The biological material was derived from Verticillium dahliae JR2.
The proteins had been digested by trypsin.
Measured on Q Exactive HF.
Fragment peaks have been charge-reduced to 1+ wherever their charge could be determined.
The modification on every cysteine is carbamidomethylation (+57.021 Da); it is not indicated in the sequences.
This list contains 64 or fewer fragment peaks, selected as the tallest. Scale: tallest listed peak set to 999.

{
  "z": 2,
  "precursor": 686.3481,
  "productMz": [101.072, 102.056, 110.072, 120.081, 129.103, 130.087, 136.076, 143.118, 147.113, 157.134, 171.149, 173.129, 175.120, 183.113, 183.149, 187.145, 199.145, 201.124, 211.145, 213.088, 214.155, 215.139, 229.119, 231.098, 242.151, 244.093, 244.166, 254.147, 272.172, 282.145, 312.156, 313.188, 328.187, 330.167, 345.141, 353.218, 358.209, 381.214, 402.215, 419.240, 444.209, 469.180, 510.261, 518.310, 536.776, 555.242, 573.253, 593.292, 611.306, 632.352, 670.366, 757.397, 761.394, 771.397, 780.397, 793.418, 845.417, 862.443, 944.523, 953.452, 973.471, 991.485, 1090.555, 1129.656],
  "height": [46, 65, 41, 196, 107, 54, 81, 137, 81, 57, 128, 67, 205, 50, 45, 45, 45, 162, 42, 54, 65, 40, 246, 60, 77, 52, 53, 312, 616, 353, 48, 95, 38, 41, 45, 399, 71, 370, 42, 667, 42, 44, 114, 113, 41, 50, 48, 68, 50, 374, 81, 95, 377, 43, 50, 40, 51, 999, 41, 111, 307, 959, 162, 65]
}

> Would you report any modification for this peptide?
Yes, it carries cyclisation to pyroglutamate on the N-terminus.

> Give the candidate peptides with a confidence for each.
1. [-17.0265]-QAVVETENVFPR (prob. 0.99)

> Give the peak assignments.
175.120 y_1; 272.172 y_2; 419.240 y_3; 518.310 y_4; 632.352 y_5; 761.394 y_6; 862.443 y_7; 991.485 y_8; 1090.555 y_9; 282.145 b_3; 381.214 b_4; 510.261 b_5; 611.306 b_6; 953.452 b_9; 402.215 y_3-NH3; 845.417 y_7-NH3; 973.471 y_8-H2O; 536.776 y_9-H2O++; 593.292 b_6-H2O; 254.147 a_3; 353.218 a_4; 171.149 internal VV-CO; 199.145 internal VV; 201.124 internal VE-CO; 213.088 internal ET-H2O; 229.119 internal VE; 231.098 internal ET; 244.093 internal EN; 312.156 internal VET-H2O; 328.187 internal VVE; 330.167 internal VET; 345.141 internal TEN; 444.209 internal TENV; 101.072 Q immonium; 102.056 E immonium; 120.081 F immonium